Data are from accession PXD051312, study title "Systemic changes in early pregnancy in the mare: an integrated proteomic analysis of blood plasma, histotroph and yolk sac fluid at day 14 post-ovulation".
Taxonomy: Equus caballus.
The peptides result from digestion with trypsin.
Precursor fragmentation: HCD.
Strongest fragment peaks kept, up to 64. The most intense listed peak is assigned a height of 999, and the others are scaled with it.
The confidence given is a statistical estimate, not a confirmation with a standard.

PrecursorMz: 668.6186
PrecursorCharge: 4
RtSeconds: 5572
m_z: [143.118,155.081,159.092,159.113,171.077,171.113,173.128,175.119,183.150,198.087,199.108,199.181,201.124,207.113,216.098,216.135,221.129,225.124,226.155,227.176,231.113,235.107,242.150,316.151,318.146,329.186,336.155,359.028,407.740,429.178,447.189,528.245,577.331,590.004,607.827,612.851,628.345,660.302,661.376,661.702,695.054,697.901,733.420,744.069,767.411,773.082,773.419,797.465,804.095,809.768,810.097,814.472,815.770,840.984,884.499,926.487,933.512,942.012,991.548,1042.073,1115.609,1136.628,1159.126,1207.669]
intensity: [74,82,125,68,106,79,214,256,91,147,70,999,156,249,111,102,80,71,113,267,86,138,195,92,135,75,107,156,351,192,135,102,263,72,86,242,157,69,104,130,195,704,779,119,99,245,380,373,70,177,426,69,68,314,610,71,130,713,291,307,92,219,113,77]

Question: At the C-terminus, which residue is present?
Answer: Arginine (R).

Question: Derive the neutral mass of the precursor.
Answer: 2670.445 Da, i.e. (m/z − 1.00728) × 4.

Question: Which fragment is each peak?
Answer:
175.119  y(1) +R
814.472  y(7)
407.740  y(7)²⁺
577.331  y(10)²⁺ +PLE
612.851  y(11)²⁺ +A
697.901  y(13)²⁺ +GL
733.420  y(14)²⁺ +A
797.465  y(15)²⁺ +K
840.984  y(16)²⁺ +S
884.499  y(17)²⁺ +S
590.004  y(17)³⁺
942.012  y(18)²⁺ +D
628.345  y(18)³⁺
991.548  y(19)²⁺ +V
1042.073  y(20)²⁺ +T
695.054  y(20)³⁺
1115.609  y(21)²⁺ +F
744.069  y(21)³⁺
1159.126  y(22)²⁺ +S
773.082  y(22)³⁺
815.770  y(23)³⁺ +Q
227.176  b(2) +IL
926.487  y(8)-NH3
1136.628  y(10)-NH3
1207.669  y(11)-NH3
199.181  a(2)
143.118  int(GL-CO)
155.081  int(GP)
171.113  int(GL)
173.128  int(TV-CO)
198.087  int(QS-H2O)
201.124  int(TV)
207.113  int(SF-CO)
216.098  int(QS)
216.135  int(SK)
235.107  int(SF)
242.150  int(LQ)
316.151  int(TVD)
318.146  int(SFT-H2O)
336.155  int(SFT)
773.419  y(22)³⁺ 13C

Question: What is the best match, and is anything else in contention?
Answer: {"ILQSFTVDSSKAGLAPLEVRVMGPR": 0.99}

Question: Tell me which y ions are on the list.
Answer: y1, y7, y10, y11, y13, y14, y15, y16, y17, y18, y19, y20, y21, y22 and y23.